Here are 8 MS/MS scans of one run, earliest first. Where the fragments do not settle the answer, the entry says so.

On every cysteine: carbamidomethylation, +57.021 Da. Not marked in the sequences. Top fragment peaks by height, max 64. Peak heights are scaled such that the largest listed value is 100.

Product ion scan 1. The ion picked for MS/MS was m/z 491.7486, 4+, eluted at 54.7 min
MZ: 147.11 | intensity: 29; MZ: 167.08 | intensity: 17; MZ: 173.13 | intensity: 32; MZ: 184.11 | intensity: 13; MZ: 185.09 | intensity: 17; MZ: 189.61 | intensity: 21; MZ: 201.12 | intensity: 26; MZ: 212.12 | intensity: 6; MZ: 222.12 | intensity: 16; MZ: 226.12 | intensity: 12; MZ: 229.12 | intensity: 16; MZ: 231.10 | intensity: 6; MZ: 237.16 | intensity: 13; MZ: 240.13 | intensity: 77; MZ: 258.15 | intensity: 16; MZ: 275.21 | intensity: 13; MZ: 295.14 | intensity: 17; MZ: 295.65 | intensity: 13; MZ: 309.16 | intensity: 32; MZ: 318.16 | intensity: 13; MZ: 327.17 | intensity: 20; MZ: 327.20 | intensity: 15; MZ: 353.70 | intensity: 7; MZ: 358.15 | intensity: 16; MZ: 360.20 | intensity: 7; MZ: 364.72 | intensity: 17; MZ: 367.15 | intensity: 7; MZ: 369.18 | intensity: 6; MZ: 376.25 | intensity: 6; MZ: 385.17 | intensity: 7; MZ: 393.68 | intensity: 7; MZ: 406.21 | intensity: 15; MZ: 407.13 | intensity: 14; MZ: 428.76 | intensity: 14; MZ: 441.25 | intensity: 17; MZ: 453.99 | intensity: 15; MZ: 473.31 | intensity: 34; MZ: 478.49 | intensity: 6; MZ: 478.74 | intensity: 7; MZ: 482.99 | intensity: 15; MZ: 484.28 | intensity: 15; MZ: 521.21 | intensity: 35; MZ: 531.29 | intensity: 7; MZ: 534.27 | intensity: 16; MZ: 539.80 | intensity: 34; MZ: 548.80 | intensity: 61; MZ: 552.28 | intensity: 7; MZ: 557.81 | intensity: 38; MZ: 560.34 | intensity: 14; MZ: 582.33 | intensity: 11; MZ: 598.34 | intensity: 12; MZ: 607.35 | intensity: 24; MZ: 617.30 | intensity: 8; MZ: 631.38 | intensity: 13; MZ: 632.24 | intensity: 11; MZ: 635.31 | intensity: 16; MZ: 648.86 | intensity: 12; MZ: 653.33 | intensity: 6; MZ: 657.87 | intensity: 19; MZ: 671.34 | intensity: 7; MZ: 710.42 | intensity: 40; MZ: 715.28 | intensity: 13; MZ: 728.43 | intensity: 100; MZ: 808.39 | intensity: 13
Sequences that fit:
1. EKS[+79.9663]PQTVEEKPASPTKK, 99%
Modifications: phosphorylation on S3
Molecular formula: C81H139N22O32P
Error: -0.5 ppm
Protein match: Muscle M-line assembly protein unc-89 (unc-89, O01761)
Residues: 1691-1707
Organism: Caenorhabditis elegans
Observed mass: 1962.965 Da
Residues whose order the peaks leave open: E1-K2, S3-Q5
Ion assignments:
147.11  y1
167.08  internal SP-18
173.13  internal TV-28
185.09  internal SP
201.12  internal TV
226.12  internal PQ
229.12  internal VE
237.16  y4^2
240.13  b2-18
258.15  b2
275.21  y2
327.17  b3-98
327.20  internal PTK
364.72  y7^2
367.15  b6-18^2
376.25  y3
407.13  b3-18
428.76  y8^2
473.31  y4
484.28  y9-18^2
521.21  internal KS[+79.9663]PQ
548.80  y10-18^2
552.28  b5-98
557.81  y10^2
560.34  y5
582.33  internal PASPTK
598.34  y11-18^2
607.35  y11^2
631.38  y6
632.24  b5-18
648.86  y12-18^2
653.33  b6-98
657.87  y12^2
710.42  y7-18
728.43  y7

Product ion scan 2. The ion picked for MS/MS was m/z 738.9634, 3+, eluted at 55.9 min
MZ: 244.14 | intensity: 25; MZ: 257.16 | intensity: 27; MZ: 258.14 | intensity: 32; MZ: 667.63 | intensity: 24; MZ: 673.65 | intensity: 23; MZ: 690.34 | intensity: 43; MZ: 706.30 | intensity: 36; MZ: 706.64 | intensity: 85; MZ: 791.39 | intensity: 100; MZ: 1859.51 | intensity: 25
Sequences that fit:
1. SRTS[+79.9663]TEES[+79.9663]EEKTSNDVQK, 15%
2. SRT[+79.9663]S[+79.9663]TEESEEKTSNDVQK, 10%
3. SRT[+79.9663]STEES[+79.9663]EEKTSNDVQK, 10%
4. SRTS[+79.9663]T[+79.9663]EESEEKTSNDVQK, 5%
Positional isomers that this scan does not fully resolve.
Observed mass: 2213.868 Da
Ion assignments (best match):
244.14  b2
257.16  y2-18
258.14  y2-17
690.34  y6
706.30  precursor-98^3
706.64  precursor-98^3+i
791.39  y7

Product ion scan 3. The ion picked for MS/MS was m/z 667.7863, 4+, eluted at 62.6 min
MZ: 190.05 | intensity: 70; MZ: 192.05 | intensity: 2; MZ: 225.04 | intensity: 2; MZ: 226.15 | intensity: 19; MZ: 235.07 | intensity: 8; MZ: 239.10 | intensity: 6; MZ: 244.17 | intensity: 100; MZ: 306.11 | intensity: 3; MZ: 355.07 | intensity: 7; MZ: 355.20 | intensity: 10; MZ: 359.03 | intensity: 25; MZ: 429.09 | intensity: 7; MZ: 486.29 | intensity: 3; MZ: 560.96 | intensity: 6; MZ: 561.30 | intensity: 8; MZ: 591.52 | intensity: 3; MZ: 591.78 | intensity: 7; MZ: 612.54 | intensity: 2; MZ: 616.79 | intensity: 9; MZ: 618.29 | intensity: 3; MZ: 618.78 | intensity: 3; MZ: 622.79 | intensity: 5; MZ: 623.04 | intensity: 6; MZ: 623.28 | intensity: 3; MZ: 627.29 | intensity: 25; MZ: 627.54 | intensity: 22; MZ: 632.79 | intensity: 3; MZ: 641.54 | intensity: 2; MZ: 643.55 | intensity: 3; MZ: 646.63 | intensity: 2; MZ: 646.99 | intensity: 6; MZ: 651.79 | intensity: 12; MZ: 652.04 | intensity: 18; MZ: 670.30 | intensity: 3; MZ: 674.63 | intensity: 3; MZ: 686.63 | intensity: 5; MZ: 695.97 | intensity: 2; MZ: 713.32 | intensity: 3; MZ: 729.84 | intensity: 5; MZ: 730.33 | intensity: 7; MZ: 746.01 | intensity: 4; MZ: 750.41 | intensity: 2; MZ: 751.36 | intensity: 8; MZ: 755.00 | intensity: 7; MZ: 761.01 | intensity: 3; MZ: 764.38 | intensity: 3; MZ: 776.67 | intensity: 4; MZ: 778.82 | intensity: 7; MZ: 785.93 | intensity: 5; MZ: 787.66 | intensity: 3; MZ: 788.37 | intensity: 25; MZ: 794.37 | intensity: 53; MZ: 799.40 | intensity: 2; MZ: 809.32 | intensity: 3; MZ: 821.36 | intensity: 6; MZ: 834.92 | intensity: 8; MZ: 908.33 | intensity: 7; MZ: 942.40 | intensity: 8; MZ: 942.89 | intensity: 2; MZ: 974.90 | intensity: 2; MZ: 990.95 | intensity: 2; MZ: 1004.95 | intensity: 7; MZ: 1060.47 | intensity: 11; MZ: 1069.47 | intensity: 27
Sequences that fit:
1. [+42.0106]-M[+15.9949]ESEDEESRRPQTTSS[+79.9663]GHLEPK, 20%
2. [+42.0106]-M[+15.9949]ESEDEESRRPQTTS[+79.9663]SGHLEPK, 10%
3. [+42.0106]-M[+15.9949]ES[+79.9663]EDEESRRPQTTSSGHLEPK, 5%
4. [+42.0106]-M[+15.9949]ESEDEESRRPQTT[+79.9663]SSGHLEPK, 5%
Positional isomers that this scan does not fully resolve.
Observed mass: 2667.116 Da
Ion assignments (best match):
190.05  b1
226.15  y2-18
244.17  y2
355.20  y3-18
486.29  y4
651.79  precursor-64^4
652.04  precursor-64^4+i

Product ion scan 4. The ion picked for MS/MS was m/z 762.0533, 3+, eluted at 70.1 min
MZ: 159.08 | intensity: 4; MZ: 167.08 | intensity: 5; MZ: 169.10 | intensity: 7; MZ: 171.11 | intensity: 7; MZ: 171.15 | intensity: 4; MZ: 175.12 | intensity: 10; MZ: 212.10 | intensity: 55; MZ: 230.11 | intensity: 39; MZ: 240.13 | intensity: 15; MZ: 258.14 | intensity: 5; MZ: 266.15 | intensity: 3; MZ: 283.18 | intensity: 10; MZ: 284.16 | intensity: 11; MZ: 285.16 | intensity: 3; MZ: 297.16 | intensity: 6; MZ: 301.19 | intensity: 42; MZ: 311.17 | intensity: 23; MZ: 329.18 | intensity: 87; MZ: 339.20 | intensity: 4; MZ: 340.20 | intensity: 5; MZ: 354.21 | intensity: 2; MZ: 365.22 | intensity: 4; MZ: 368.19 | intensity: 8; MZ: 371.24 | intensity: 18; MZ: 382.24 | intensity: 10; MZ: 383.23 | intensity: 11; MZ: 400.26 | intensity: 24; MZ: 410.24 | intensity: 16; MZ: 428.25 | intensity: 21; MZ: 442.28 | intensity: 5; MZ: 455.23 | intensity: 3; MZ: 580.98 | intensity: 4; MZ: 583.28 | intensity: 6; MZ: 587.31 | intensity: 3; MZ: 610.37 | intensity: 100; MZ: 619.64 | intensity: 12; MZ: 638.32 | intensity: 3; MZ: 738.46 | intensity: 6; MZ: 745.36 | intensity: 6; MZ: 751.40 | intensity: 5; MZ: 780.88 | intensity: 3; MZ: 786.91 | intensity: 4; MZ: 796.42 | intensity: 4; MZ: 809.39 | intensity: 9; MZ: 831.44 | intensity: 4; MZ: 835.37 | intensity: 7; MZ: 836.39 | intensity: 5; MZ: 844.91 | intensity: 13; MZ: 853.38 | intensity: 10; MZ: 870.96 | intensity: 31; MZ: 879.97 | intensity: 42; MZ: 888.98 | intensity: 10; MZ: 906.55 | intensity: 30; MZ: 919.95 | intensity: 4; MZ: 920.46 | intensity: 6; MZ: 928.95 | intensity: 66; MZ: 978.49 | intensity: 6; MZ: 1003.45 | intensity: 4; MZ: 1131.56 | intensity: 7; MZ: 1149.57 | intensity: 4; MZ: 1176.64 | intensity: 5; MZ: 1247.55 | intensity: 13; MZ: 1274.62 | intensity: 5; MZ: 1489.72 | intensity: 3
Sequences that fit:
1. GTAVVPAAGASQGGSS[+79.9663]PAKPAAPVR, 80%
2. GTAVVPAAGASQGGS[+79.9663]SPAKPAAPVR, 15%
Positional isomers that this scan does not fully resolve.
Protein match: C-CAP/cofactor C-like domain-containing protein (cas-1, Q95YA9)
Residues: 1012-1036
Organism: Caenorhabditis elegans
Observed mass: 2283.138 Da
Ion assignments (best match):
159.08  b2
169.10  internal PA
171.11  internal AV
175.12  y1
212.10  b3-18
230.11  b3
240.13  internal PAA
297.16  internal PAAG
301.19  a4
311.17  b4-18
329.18  b4
339.20  internal VPAA
354.21  y3-17
368.19  internal PAAGA
371.24  y3
400.26  a5
410.24  b5-18
428.25  b5
442.28  y4
455.23  internal PAAGAS
610.37  y6
738.46  y7
745.36  y15^2
780.88  y16^2
809.39  y17^2
831.44  y19-98^2
844.91  y18^2
879.97  y20-98^2
906.55  y9
919.95  y20-18^2
928.95  y20^2
978.49  y21^2
1176.64  y13-98
1274.62  y13
1489.72  y15

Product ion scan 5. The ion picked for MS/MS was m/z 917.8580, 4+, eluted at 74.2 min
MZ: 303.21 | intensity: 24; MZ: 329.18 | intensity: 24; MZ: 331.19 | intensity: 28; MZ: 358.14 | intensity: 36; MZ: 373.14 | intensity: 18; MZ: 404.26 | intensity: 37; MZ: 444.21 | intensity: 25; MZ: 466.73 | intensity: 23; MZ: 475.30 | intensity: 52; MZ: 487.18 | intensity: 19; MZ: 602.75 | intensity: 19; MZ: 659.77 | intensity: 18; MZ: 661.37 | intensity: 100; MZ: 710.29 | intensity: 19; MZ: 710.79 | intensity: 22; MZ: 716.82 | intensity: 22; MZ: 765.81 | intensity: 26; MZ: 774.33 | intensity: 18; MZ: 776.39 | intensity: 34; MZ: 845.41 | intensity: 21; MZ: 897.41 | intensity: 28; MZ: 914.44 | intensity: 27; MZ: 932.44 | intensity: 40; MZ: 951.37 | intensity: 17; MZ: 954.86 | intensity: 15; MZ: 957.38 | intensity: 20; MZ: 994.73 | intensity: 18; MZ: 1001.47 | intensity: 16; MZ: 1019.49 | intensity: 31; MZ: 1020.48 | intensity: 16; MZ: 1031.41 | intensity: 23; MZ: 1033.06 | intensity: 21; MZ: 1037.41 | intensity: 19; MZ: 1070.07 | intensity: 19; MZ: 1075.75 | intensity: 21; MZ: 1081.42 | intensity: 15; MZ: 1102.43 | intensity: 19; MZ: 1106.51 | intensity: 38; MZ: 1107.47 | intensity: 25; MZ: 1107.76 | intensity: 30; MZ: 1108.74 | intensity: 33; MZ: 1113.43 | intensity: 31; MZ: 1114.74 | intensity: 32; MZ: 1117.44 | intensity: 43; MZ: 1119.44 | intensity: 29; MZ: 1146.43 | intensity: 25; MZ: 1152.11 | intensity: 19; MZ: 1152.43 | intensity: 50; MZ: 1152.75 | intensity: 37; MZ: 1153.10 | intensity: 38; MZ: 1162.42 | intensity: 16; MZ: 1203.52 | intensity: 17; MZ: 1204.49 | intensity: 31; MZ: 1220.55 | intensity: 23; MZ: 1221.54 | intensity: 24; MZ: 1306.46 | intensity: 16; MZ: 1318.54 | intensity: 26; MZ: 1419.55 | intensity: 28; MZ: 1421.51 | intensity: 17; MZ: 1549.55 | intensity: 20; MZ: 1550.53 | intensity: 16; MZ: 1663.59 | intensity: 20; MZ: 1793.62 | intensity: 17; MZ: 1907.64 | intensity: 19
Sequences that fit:
1. TLNDQETFCHEEEEDEDQTNSSSS[+79.9663]DGEATKR, 90%
2. TLNDQETFCHEEEEDEDQTNSSS[+79.9663]SDGEATKR, 10%
Positional isomers that this scan does not fully resolve.
Modifications: phosphorylation on S24
Molecular formula: C140H215N42O70PS
Error: +0.4 ppm
Protein match: Cytosolic purine 5'-nucleotidase (ntfc-1, Q95X21)
Residues: 492-522
Organism: Caenorhabditis elegans
Observed mass: 3667.403 Da
Residues whose order the peaks leave open: T1-L2, E6-D17, S21-S24, G26-E27, K30-R31
Ion assignments (best match):
303.21  y2
329.18  b3
331.19  y6^2
358.14  internal NDQ
373.14  internal DQE
404.26  y3
444.21  b4
466.73  y9-98^2
475.30  y4
487.18  internal NDQE
602.75  y11^2
659.77  y12^2
661.37  y6
710.29  y13^2
710.79  y13^2+i
765.81  y14-17^2
774.33  y14^2
776.39  y7
845.41  y8-98
932.44  y9-98
1019.49  y10-98
1033.06  y26^3
1075.75  y27^3
1106.51  y11-98
1152.11  y29^3
1204.49  y11
1220.55  y12-98
1221.54  y12-98+i
1318.54  y12

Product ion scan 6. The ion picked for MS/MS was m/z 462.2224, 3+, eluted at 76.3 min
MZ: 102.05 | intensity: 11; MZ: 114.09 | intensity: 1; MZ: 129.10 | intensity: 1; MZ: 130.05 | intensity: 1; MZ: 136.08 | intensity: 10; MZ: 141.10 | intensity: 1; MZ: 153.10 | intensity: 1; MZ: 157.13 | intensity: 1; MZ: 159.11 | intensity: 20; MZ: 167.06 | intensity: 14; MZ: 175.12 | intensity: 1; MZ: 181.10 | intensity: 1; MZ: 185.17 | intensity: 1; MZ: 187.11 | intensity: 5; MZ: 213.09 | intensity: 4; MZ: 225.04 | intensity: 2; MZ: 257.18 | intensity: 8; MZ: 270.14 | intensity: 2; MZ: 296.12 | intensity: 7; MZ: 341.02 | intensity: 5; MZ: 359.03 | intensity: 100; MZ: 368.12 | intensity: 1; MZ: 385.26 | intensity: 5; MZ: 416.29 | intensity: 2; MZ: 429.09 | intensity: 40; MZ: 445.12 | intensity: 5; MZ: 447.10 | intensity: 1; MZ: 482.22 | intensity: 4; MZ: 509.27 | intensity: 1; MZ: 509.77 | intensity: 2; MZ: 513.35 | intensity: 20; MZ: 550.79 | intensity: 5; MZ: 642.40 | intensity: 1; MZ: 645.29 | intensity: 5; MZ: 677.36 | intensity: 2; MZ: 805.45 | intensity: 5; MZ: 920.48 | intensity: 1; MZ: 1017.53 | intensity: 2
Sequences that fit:
1. SVT[+79.9663]PDYEPLRK, 99%
Modifications: phosphorylation on T3
Molecular formula: C58H94N15O22P
Error: +1.3 ppm
Protein match: Calcineurin-interacting protein 2 (cnp-2, Q9U2D6)
Residues: 111-121
Organism: Caenorhabditis elegans
Observed mass: 1383.645 Da
Residues whose order the peaks leave open: S1-V2, L9-K11
Ion assignments:
102.05  Imm-E
129.10  y1-18
136.08  Imm-Y
159.11  a2
187.11  b2
257.18  y4^2
270.14  b3-98
368.12  b3
416.29  y3
482.22  b5-98
509.27  y8^2
513.35  y4
550.79  y9-98^2
642.40  y5
645.29  b6-98
805.45  y6
920.48  y7
1017.53  y8

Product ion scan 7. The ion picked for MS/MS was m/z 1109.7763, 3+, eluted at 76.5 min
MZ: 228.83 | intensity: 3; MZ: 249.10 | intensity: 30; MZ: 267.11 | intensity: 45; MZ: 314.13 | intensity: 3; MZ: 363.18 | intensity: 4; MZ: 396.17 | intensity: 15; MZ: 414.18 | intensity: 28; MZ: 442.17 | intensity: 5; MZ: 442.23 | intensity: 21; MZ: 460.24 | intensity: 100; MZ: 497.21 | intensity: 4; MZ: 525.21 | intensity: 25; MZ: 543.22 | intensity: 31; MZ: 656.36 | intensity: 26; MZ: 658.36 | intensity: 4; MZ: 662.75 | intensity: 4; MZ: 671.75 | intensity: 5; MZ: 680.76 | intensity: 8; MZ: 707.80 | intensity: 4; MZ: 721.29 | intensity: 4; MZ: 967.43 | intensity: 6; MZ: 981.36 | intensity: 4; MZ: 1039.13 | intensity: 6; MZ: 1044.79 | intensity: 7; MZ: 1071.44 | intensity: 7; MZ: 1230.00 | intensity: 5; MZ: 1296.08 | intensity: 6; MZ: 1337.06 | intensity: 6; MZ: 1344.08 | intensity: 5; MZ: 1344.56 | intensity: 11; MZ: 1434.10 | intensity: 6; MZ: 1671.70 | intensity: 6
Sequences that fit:
1. EHFEPEDDHS[+79.9663]HVVGSQEYSASGS[+79.9663]PVPSEK, 25%
2. EHFEPEDDHSHVVGSQEYS[+79.9663]ASGS[+79.9663]PVPSEK, 15%
3. EHFEPEDDHSHVVGSQEY[+79.9663]SASGS[+79.9663]PVPSEK, 10%
4. EHFEPEDDHSHVVGS[+79.9663]QEYSASGS[+79.9663]PVPSEK, 10%
Positional isomers that this scan does not fully resolve.
Observed mass: 3326.307 Da
Ion assignments (best match):
249.10  b2-18
267.11  b2
314.13  internal PSE
363.18  y3
396.17  b3-18
414.18  b3
442.23  y4-18
460.24  y4
525.21  b4-18
543.22  b4
656.36  y6
671.75  b11-98^2
721.29  b12-98^2
981.36  b8-18
1344.08  y25-98^2
1671.70  y16-18

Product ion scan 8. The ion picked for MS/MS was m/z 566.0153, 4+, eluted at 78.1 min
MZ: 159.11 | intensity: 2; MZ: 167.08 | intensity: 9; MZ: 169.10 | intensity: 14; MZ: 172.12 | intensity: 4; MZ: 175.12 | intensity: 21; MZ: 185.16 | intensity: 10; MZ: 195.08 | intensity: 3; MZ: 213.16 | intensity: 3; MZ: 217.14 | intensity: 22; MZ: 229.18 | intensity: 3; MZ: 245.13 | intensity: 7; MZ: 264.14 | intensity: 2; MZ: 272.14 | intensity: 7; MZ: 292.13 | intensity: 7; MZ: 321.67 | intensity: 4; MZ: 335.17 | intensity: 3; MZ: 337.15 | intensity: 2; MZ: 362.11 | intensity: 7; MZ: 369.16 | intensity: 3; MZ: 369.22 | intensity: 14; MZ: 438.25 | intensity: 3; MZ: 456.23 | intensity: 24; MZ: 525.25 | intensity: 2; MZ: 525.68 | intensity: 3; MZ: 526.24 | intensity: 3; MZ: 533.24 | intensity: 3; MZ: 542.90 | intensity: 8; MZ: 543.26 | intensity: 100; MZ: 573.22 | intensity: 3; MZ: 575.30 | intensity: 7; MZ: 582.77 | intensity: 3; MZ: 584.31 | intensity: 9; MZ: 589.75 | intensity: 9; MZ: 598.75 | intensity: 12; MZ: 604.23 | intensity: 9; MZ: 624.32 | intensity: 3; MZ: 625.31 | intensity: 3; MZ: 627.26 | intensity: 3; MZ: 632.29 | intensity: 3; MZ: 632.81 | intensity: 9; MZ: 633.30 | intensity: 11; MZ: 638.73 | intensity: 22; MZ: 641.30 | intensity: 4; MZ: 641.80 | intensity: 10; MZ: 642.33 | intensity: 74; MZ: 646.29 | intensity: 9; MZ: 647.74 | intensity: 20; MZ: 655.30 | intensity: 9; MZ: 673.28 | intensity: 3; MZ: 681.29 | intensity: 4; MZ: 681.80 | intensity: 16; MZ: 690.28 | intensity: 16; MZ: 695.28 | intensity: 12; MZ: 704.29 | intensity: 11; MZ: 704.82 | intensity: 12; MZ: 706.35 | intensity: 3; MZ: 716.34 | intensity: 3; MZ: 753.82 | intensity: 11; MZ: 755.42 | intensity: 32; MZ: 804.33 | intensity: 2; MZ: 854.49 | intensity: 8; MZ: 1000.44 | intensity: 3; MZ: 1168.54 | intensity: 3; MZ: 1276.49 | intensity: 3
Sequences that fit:
1. MLKGNS[+79.9663]HEDDSIVIVSSGHR, 85%
Modifications: phosphorylation on S6
Molecular formula: C90H150N29O35PS
Error: +0.6 ppm
Protein match: PIPK domain-containing protein (ppk-1, O01759)
Residues: 469-488
Organism: Caenorhabditis elegans
Observed mass: 2260.032 Da
Residues whose order the peaks leave open: M1-L2, K3-D10, S17-H19
Ion assignments:
175.12  y1
185.16  internal IV-28
213.16  internal IV
217.14  a2
245.13  b2
264.14  b5-17^2
272.14  y5^2
321.67  y6^2
456.23  y4
525.25  y5-18
526.24  y5-17
543.26  y5
598.75  b11-98^2
604.23  b10^2
624.32  y6-18
625.31  y6-17
638.73  b11-18^2
642.33  y6
647.74  b11^2
655.30  b12-98^2
695.28  b12-18^2
704.29  b12^2
753.82  b13^2
755.42  y7
854.49  y8
1000.44  y18-17^2

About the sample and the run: The sample was obtained from Caenorhabditis elegans. The study asks how C. elegans encodes a learned salt concentration, and seeks neuronal targets of the kinase PKC-1. Neuron-specific proteins were biotinylated by pan-neuronal TurboID and enriched with streptavidin. Total and phosphopeptide profiles were then compared between pkc-1 loss-of-function mutants and worms expressing gain-of-function pkc-1 pan-neuronally, in triplicate. Sample details: material: whole animals, neuronal proteins labelled by TurboID; genotype: pan-neuronal pkc-1(A160E) gain of function; pan-neuronal TurboID; time: young adult; extract: streptavidin-enriched proteins, phosphopeptides. Enzyme used for proteolysis: trypsin. Instrument used: Q Exactive HF. Fragmentation used: HCD.